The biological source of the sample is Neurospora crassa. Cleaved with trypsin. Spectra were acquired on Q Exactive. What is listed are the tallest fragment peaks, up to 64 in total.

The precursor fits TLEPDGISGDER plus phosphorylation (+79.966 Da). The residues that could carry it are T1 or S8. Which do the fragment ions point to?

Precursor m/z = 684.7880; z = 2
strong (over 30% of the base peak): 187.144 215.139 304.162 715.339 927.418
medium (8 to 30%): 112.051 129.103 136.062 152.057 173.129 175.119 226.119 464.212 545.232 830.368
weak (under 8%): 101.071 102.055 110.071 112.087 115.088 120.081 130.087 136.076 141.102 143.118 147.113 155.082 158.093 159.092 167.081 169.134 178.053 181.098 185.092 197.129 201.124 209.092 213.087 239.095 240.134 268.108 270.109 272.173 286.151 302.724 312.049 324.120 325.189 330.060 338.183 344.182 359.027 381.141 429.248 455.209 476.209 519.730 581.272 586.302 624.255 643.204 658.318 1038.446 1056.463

The assignment to S8 agrees with b2 at 215.139, b3 at 344.182 and y5 at 643.204, while the assignment to T1 does not. The modification lies on S8, hence TLEPDGIS[Phospho]GDER.

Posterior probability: 99%
Fragment assignments:
m/z 102.055: immonium E
m/z 112.087: immonium R-NH3
m/z 158.093: y1-NH3
m/z 175.119: y1
m/z 185.092: int. PD-CO
m/z 187.144: a2
m/z 197.129: b2-H2O
m/z 213.087: int. PD
m/z 215.139: b2
m/z 270.109: int. PDG
m/z 286.151: y2-H2O
m/z 304.162: y2
m/z 344.182: b3
m/z 464.212: y9-H3PO4++
m/z 476.209: y4
m/z 545.232: y5-H3PO4
m/z 643.204: y5
m/z 658.318: y6-H3PO4
m/z 715.339: y7-H3PO4
m/z 830.368: y8-H3PO4
m/z 927.418: y9-H3PO4
m/z 1056.463: y10-H3PO4